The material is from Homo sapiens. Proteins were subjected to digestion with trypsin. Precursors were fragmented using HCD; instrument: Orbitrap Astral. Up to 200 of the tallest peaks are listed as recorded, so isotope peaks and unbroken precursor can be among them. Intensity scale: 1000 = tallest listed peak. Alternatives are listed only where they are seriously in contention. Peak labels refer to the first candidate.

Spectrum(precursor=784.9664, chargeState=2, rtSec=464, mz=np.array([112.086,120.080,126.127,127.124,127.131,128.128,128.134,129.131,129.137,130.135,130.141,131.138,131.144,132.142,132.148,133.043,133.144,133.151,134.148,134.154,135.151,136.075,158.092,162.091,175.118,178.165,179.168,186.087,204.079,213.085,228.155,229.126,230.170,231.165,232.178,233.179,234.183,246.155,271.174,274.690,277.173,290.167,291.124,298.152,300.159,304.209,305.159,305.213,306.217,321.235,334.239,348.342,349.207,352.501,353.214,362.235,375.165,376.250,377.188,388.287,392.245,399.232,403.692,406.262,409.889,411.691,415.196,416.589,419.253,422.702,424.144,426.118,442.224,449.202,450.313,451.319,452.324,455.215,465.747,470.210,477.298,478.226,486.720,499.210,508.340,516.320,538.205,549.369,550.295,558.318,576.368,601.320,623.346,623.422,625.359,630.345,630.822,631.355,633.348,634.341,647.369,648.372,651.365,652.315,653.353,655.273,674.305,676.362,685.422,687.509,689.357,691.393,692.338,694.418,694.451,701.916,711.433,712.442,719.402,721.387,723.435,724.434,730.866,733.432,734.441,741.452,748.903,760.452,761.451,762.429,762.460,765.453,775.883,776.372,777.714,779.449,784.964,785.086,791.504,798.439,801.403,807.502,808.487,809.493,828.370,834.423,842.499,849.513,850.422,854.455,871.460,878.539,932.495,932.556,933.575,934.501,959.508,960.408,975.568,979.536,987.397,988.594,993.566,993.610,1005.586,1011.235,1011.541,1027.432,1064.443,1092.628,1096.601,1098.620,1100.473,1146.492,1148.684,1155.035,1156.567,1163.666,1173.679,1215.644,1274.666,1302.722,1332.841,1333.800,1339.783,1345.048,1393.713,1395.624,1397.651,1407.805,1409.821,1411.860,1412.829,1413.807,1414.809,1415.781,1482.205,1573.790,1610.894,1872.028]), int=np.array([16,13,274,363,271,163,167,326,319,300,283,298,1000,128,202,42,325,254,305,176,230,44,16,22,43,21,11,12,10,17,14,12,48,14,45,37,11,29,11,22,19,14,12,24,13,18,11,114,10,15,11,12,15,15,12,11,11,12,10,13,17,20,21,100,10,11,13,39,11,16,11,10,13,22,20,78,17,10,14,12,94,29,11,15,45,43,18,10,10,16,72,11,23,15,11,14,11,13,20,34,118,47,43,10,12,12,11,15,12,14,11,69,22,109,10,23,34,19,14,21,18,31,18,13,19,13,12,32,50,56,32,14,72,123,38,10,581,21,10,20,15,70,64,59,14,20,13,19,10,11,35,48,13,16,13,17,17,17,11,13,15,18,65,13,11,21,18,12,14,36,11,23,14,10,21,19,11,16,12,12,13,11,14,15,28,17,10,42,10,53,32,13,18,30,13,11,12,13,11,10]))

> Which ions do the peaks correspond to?
451.319 is y1 +K(tmtpro), 508.340 is y2 +G, 694.418 is y3 +W, 807.502 is y4 +L, 878.539 is y5 +A, 993.566 is y6 +N(deam), 1092.628 is y7 +V, 1163.666 is y8 +A, 406.262 is b1 +(tmtpro)-T, 477.298 is b2 +A, 576.368 is b3 +V, 691.393 is b4 +N(deam), 762.429 is b5 +A, 784.964 is prec²⁺, 305.213 is cleaved tag, 126.127 is tag reporter, 127.124 is tag reporter, 127.131 is tag reporter, 128.128 is tag reporter, 128.134 is tag reporter, 129.131 is tag reporter, 129.137 is tag reporter, 130.135 is tag reporter, 130.141 is tag reporter, 131.138 is tag reporter, 131.144 is tag reporter, 132.142 is tag reporter, 132.148 is tag reporter, 133.144 is tag reporter, 133.151 is tag reporter, 134.148 is tag reporter, 134.154 is tag reporter, 135.151 is tag reporter, 306.217 is cleaved tag M+1, 452.324 is y1 M+1

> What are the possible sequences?
(tmtpro)-TAVN(deam)ALWGK(tmtpro) (confidence 99%)

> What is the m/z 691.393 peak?
For m/z 691.393, the assignment is b4: the first 4 residues (TAVN), charge 1+.

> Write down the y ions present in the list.
y1, y2, y3, y4, y5, y6, y7 and y8.

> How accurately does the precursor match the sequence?
The calculated m/z is 784.9682, so the error is -2.3 ppm.